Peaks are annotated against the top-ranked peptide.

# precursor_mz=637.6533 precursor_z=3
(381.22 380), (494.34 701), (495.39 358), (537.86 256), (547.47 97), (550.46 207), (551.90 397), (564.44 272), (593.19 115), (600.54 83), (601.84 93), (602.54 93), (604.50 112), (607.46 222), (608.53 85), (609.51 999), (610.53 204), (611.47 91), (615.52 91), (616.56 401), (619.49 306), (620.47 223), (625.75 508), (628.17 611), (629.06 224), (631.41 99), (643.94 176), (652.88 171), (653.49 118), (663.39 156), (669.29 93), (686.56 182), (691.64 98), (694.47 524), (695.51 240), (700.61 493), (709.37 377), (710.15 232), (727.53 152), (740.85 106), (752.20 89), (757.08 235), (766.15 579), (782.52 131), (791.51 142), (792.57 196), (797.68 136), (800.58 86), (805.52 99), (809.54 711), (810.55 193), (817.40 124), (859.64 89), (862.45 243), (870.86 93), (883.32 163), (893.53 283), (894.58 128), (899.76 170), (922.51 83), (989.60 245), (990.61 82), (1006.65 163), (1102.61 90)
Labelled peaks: 381.22 = y3+, 494.34 = y4+, 551.90 = b10++, 607.46 = y5+, 608.53 = y5+ M+1, 609.51 = b11++, 652.88 = b12++, 694.47 = y6+, 695.51 = y6+ M+1, 700.61 = b13-H2O++, 709.37 = b13++, 757.08 = b14-H2O++, 766.15 = b14++, 791.51 = y7-H2O+, 797.68 = y14++, 809.54 = y7+, 810.55 = y7+ M+1, 899.76 = y16++, 922.51 = y8+, 989.60 = b9+, 990.61 = b9+ M+1, 1102.61 = b10+
Peptide call: LGM[+15.9949]LKEEGDLDSILSM[+15.9949]K
Estimated probability: 99%
Other possibilities: nothing close
Elemental formula: C80H139N19O30S2
Calculated mass: 1909.9377 Da
Precursor error: +0.2 ppm
Bonds covered: 8 of 16
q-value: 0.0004
Measured neutral mass: 1909.938 Da

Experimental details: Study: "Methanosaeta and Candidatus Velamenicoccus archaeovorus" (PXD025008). Sample details: run type: fraction series; organism: Methanosaeta and Candidatus Velamenicoccus archaeovorus (enrichment culture); material: cells; medium: methanogenic medium with limonene as carbon source; fraction: gel slice 10. Enzymatic digestion was performed using trypsin. Spectra were acquired by CID fragmentation; the instrument was LTQ Orbitrap Velos. Fragment tolerance: 0.5 m/z.